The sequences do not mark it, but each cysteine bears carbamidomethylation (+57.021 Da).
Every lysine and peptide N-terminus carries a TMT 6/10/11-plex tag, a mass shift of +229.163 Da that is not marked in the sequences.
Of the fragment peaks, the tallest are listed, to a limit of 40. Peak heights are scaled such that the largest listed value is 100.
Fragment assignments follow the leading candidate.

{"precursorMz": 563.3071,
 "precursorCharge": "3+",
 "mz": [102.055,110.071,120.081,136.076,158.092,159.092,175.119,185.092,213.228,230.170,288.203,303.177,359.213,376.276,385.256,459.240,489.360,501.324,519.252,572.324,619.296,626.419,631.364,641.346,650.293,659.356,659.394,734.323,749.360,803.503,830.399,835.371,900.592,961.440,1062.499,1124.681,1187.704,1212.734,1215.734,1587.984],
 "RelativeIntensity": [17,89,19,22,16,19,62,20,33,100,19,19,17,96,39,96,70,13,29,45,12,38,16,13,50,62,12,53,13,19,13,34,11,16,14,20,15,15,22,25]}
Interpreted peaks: y1 at 376.276 | y2 at 489.360 | y3 at 626.419 | b1 at 359.213 | b3 at 619.296 | b4 at 734.323 | b5 at 835.371 | b7 at 1062.499 | immonium E at 102.055 | immonium H at 110.071 | intact tag at 230.170
Possible sequences: {"EMEDTLNHLK": 0.99}
Modifications: only the fixed ones
Chemical formula: C67[13C]8H124N16[15N]2O23S
Monoisotopic mass: 1686.9017 Da
Share of listed intensity explained: 41%
Backbone bonds with an ion: 7 of 9
Organism: Homo sapiens
Observed mass: 1686.899 Da
Order taken from the database: M2-E3, L6-N7

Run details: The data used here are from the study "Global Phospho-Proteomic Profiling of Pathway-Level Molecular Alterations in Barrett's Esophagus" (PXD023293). The sample derives from Homo sapiens. The sample: material: esophageal biopsy; multiplexed: Barrett's esophagus, paired adjacent normal and non-Barrett's control biopsies. The enzyme used for digestion was trypsin. The data come from Q Exactive HF-X. Fragment peaks have been charge-reduced to 1+ wherever their charge could be determined.